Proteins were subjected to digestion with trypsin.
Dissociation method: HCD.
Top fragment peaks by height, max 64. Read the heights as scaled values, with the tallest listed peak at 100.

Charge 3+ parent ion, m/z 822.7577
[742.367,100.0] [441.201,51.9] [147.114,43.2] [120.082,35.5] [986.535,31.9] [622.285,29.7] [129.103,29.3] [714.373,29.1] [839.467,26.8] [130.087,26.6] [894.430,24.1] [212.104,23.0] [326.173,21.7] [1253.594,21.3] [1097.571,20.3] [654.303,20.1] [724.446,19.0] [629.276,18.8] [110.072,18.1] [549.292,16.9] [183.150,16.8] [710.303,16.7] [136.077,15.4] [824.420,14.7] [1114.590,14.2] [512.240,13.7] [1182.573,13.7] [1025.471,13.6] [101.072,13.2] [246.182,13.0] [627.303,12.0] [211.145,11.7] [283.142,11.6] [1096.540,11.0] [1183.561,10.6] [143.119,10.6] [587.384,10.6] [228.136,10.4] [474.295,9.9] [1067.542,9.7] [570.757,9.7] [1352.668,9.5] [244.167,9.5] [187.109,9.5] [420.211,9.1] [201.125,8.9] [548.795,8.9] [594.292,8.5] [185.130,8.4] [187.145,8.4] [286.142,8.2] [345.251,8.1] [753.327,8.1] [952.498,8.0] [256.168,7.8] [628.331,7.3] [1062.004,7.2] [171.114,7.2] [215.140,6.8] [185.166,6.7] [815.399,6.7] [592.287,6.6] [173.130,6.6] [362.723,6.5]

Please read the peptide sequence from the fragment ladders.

Precursor record: m/z 822.7577 | charge 3+ | neutral mass 2465.251 Da.

y series, reading in from the C-terminus, initial value water plus a proton (19.018):
y1 147.114: +128.096 = K
y2 246.182: +99.068 = V
y3 345.251: +99.069 = V
y4 474.295: +129.044 = E
y5 587.384: +113.089 = L/I
y6 724.446: +137.062 = H
y7 839.467: +115.021 = perhaps D
y8 986.535: +147.068 = F
y9 1114.590: +128.055 = Q
Gap from the last y ion to MH+: 1351.67 = a gap (residues unknown)

b ladder, starting at 1.007 for a proton, read from the N-terminus:
b ion 629.276: +628.269 = a gap (residues unknown)
b ion 742.367: +113.091 = L/I
b ion 952.498: +210.131 = tentatively L/I + P, order unknown
b ion 1067.542: +115.044 = D
b ion 1182.573: +115.031 = D
b ion 1253.594: +71.021 = A
b ion 1352.668: +99.074 = V

Together the steps give [628.269]L[210.131]DDAVQF[115.021]HLEVVK, with each open stretch written as its mass. Any L could be I.

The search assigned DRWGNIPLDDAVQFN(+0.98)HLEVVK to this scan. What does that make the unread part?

DRWGN accounts for the 628.269 gap (calc. 628.272).
PL accounts for the 210.131 gap (calc. 210.137).
N(+0.98) accounts for the 115.021 gap (calc. 115.027).
Peptide mass: 2465.234 Da (calculated).

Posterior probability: 99%
Fragment ions: y1 147.114 | y2 246.182 | y3 345.251 | y3^2 173.130 | y4 474.295 | y5 587.384 | y6 724.446 | y6^2 362.723 | y7 839.467 | y8 986.535 | y9 1114.590 | b5 629.276 | b6 742.367 | b7^2 420.211 | b8 952.498 | b9 1067.542 | b10 1182.573 | b11 1253.594 | b11^2 627.303 | b12 1352.668 | y1-H2O 129.103 | y1-NH3 130.087 | y9-NH3 1097.571 | y9-H2O^2 548.795 | y9-NH3^2 549.292 | a6 714.373 | int AV-CO 143.119 | int AV 171.114 | int IP-CO 183.150 | int IP 211.145 | int NI 228.136 | int DAV 286.142 | int PLD 326.173 | int PLDD 441.201 | int PLDDA 512.240 | Q immonium 101.072 | H immonium 110.072 | F immonium 120.082